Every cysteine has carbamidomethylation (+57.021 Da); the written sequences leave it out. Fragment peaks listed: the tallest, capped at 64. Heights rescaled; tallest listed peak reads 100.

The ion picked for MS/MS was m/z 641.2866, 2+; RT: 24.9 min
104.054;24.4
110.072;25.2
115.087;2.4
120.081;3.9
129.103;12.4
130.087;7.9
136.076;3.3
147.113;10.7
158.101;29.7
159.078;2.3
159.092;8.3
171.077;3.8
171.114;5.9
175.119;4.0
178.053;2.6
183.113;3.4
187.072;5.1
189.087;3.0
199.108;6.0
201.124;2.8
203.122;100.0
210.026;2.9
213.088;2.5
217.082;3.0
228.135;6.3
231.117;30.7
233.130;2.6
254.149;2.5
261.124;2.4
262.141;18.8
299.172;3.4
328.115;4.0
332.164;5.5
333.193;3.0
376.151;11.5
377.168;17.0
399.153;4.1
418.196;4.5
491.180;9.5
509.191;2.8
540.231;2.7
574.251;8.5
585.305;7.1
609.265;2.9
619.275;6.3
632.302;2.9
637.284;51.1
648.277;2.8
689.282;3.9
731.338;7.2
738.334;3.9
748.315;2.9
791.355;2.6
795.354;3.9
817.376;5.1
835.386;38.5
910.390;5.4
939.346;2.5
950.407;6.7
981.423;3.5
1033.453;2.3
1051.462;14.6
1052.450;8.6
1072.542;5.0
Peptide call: MVTDPTPYN[+0.9840]DK 99%
Modifications: deamidation on N9; Calculated monoisotopic mass: 1280.5595 Da; Precursor mass error: -0.6 ppm; Bonds covered: 9 of 10; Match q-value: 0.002; Protein match: Isocitrate dehydrogenase [NAD] subunit 2, mitochondrial (FUG_LOCUS187906, A0A2H3FRB4); Species: Gibberella zeae; Neutral mass: 1280.559 Da; Order taken from the database: M1-V2
Ions assigned:
Imm-M 104.054
y1-H2O 129.103
y1-NH3 130.087
Imm-Y 136.076
y1 147.113
internal-PT-CO 171.114
internal-VT-H2O 183.113
internal-TD-CO 189.087
internal-PT 199.108
internal-VT 201.124
a2 203.122
internal-DP 213.088
internal-TD 217.082
b2 231.117
internal-PY-CO 233.130
internal-PY 261.124
y2 262.141
b3 332.164
internal-PYN[+0.9840] 376.151
y3 377.168
y7++ 418.196
internal-PYN[+0.9840]D 491.180
y4 540.231
internal-PTPYN[+0.9840] 574.251
y5-H2O 619.275
y5 637.284
internal-PTPYN[+0.9840]D 689.282
y6 738.334
y7-H2O 817.376
y7 835.386
y8 950.407
y9-H2O 1033.453
y9 1051.462

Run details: Origin (species): Fusarium graminearum. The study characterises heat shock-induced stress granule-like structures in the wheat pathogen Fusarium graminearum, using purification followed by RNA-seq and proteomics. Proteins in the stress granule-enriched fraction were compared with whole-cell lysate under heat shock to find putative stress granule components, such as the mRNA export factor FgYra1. Recorded for this sample: extract: stress granule-enriched fraction. Peptides were produced with trypsin as the protease. Spectrometer: Q Exactive.